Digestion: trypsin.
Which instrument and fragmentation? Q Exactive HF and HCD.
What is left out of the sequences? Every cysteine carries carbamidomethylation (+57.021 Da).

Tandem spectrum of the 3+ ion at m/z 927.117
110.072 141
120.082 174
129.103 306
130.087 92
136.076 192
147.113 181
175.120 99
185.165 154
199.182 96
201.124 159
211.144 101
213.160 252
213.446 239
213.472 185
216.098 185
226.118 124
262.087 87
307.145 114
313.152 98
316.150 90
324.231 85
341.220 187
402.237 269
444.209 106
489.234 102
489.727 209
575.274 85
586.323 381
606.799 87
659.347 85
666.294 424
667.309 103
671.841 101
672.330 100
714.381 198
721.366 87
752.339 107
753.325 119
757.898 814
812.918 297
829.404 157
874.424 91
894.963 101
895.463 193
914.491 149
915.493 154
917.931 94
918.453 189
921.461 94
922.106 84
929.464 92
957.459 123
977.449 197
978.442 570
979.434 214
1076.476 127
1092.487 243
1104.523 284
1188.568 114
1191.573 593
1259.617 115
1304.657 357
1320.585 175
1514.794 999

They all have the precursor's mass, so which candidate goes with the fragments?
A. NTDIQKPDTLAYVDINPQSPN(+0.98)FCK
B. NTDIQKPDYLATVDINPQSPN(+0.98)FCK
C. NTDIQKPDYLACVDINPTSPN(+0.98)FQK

Choice B, NTDIQKPDYLATVDINPQSPN(+0.98)FCK.

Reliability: 90%
Assigned peaks: 120.082 (immonium F); 129.103 (y1-H2O); 130.087 (y1-NH3); 136.076 (immonium Y); 147.113 (y1); 216.098 (b2); 307.145 (y2); 313.152 (int(PQS)); 316.150 (int(TVD)); 444.209 (b4); 489.234 (int(PDYL)); 489.727 (y8^2); 666.294 (y5); 671.841 (b12-H2O^2); 672.330 (b12-NH3^2); 721.366 (b13-H2O^2); 752.339 (y13-NH3^2); 753.325 (y6); 978.442 (y8); 1092.487 (y9); 1104.523 (y19^2); 1188.568 (b10); 1259.617 (b11); 1320.585 (y11)